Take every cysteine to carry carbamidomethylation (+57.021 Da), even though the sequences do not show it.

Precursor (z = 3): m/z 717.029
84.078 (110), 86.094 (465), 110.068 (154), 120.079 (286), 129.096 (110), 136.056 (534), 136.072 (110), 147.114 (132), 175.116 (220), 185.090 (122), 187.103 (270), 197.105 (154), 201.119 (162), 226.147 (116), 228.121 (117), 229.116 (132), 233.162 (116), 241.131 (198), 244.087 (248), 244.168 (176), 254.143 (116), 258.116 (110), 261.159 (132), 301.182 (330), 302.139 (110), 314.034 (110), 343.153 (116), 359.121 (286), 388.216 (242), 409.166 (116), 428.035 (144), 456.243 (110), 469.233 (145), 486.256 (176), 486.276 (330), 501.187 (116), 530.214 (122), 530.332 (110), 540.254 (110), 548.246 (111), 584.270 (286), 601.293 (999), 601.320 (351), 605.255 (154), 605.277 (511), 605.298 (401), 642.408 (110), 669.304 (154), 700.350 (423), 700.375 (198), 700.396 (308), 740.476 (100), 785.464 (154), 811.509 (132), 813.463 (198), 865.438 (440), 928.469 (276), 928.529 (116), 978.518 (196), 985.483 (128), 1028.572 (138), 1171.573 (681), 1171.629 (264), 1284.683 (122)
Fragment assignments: 147.11 y(1); 244.17 y(2); 301.18 y(3); 388.22 y(4); 548.25 y(5); 605.28 y(6); 865.44 y(8); 978.52 y(9); 486.28 b(4); 601.29 b(5); 700.38 b(6); 813.46 b(7); 928.47 b(8); 985.48 b(9); 1171.57 b(11); 700.35 y(7)-18; 241.13 b(2)-17; 469.23 b(4)-17; 584.27 b(5)-17; 785.46 a(7); 359.12 internal-DGAD; 86.09 L/I immonium; 120.08 F immonium
Proposed peptide: RTLDDVIDGADIFLGCSGPK, near certain
Calculated mass: 2148.0521 Da
Matched intensity: 52%
Bonds covered: 14 of 19
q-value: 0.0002
Stretches of unproven order: R1-D4, A10-D11, F13-L14

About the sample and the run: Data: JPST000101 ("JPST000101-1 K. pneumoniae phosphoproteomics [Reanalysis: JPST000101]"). The sample was obtained from Klebsiella pneumoniae. The sample: extract: phosphopeptide enrichment. Cleavage enzyme: trypsin. Instrument | TripleTOF 5600.